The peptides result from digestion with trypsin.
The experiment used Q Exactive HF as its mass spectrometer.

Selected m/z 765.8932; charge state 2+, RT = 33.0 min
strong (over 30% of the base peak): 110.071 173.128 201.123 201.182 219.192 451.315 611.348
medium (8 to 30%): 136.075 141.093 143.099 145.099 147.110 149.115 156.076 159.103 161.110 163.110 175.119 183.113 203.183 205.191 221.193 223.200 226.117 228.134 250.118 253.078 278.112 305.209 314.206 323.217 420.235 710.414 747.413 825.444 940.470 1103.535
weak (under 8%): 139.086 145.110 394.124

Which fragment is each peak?
y1 +K[+304.2054]	451.315
y2 +C[+57.0215]	611.348
y3 +V	710.414
y4 +D	825.444
y5 +D	940.470
y6 +Y	1103.535
b2 +TV	201.123
b3 +L	314.206
b2-H2O	183.113
a2	173.128
int LN	228.134
int NY-CO	250.118
int NY	278.112
int YDD	394.124
immonium Y	136.075

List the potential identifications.
TVLNYDDVC[+57.0215]K[+304.2054]
Estimated confidence: 0.99

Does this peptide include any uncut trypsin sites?
Count: 0.

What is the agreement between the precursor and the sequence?
Calculated m/z: 765.8924; error: +1.0 ppm.